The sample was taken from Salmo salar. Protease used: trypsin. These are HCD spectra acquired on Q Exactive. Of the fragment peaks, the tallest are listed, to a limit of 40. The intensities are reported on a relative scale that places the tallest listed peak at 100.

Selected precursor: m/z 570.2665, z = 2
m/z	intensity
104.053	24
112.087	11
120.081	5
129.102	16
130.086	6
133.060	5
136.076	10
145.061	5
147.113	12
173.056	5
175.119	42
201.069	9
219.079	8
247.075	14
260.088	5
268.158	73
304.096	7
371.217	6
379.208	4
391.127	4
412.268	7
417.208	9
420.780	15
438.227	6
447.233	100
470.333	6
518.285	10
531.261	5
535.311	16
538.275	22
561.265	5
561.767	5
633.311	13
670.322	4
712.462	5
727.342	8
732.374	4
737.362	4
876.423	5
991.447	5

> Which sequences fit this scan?
MDGSVDFGRR, probability 98%

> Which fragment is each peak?
| m/z | ion |
|---|---|
| 175.12 | y1 |
| 535.31 | y4 |
| 447.23 | y8^2 |
| 247.08 | b2 |
| 304.10 | b3 |
| 391.13 | b4 |
| 371.22 | y3-NH3 |
| 518.29 | y4-NH3 |
| 633.31 | y5-NH3 |
| 732.37 | y6-NH3 |
| 438.23 | y8-H2O^2 |
| 219.08 | a2 |
| 561.27 | precursor-H2O^2 |
| 145.06 | int GS |
| 173.06 | int DG |
| 260.09 | int DGS |
| 104.05 | Imm-M |
| 112.09 | Imm-R-NH3 |
| 120.08 | Imm-F |
| 561.77 | precursor-H2O^2 M+1 |

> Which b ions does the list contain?
b2, b3 and b4.

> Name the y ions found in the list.
y1, y4 and y8.

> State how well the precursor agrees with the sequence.
Calculation gives m/z 570.2667, hence an error of -0.4 ppm.